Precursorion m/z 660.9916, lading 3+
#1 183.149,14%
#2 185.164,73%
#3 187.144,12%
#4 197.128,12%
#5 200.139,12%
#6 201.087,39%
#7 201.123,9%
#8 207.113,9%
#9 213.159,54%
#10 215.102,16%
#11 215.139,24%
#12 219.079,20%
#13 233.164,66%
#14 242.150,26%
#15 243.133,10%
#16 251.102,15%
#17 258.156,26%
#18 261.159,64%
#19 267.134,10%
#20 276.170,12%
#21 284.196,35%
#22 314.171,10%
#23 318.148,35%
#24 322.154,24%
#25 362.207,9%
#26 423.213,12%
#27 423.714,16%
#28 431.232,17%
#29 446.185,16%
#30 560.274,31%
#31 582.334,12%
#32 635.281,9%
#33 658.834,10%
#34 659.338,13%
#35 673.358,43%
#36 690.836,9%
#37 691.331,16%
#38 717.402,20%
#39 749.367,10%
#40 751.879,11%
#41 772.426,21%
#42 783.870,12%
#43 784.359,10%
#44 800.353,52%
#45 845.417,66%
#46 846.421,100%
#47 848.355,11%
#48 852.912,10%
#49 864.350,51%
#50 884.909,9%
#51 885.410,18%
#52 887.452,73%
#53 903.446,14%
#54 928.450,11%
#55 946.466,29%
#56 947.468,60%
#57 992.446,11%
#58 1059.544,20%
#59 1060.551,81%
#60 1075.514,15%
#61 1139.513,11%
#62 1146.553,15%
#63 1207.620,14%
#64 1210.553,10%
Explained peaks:
y2	322.154
y7	864.350
y8	992.446
y9	1139.513
y10	1210.553
y12^2	690.836
y13^2	783.870
y15^2	884.909
b2	213.159
b3	284.196
y2-CH4SO	258.156
y7-CH4SO	800.353
y8-CH4SO	928.450
y9-CH4SO	1075.514
y10-CH4SO	1146.553
y12-CH4SO^2	658.834
y15-CH4SO^2	852.912
a2	185.164
y12-CH4SO^2 13C	659.338
y15^2 13C	885.410
Hits:
  VIAMWGLAFKPNTDDM(+15.99)R [99%]
Modified residues: oxidation on M16; Elemental formula: C88H137N23O25S2; Monoisotopic mass: 1979.9597 Da

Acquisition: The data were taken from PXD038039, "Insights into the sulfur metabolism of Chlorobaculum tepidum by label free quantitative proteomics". Taxon: Chlorobaculum tepidum TLS. Sample details: material: whole cell lysate; time: 20 hours post incubation. The digesting enzyme was trypsin. The fragmentation method was HCD.